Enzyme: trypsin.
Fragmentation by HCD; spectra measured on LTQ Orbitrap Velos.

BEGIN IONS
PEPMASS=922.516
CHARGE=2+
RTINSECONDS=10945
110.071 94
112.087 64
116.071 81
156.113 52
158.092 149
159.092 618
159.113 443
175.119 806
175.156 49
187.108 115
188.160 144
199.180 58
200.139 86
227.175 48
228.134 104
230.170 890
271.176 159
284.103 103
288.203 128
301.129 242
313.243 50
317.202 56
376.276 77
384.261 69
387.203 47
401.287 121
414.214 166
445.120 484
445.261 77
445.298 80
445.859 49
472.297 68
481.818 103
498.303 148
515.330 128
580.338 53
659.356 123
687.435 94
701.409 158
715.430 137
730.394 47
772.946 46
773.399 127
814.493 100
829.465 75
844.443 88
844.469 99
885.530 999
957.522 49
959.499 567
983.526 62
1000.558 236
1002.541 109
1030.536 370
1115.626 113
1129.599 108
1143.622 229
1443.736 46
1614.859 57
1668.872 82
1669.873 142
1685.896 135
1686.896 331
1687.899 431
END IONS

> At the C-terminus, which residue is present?
It is arginine (R).

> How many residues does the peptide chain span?
14 residues.

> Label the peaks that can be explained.
| m/z | ion |
|---|---|
| 112.09 | imm R-NH3 |
| 158.09 | y1-NH3 |
| 159.09 | imm W |
| 159.11 | a2 |
| 175.12 | y1 |
| 187.11 | b2 |
| 199.18 | internal LL-CO |
| 200.14 | internal NL-CO |
| 227.18 | internal LL |
| 228.13 | internal NL |
| 230.17 | cleaved tag |
| 271.18 | y2-NH3 |
| 288.20 | y2 |
| 301.13 | internal WN |
| 384.26 | y3-NH3 |
| 401.29 | y3 |
| 414.21 | internal IWN |
| 498.30 | y4-NH3 |
| 515.33 | y4 |
| 659.36 | internal GK(+229.16)ED |
| 687.44 | a5 |
| 701.41 | y5 |
| 715.43 | b5 |
| 814.49 | y6 |
| 829.47 | y12²⁺ |
| 844.47 | b6 |
| 885.53 | y7 |
| 959.50 | b7 |
| 983.53 | y8-NH3 |
| 1000.56 | y8 |
| 1002.54 | a8 |
| 1030.54 | b8 |
| 1115.63 | a9 |
| 1129.60 | y9 |
| 1143.62 | b9 |
| 1443.74 | b11 |

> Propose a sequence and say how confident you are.
SVNGK(+229.16)EDAIWNLLR
Estimated confidence: 99%

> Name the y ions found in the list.
y1, y2, y3, y4, y5, y6, y7, y8, y9 and y12.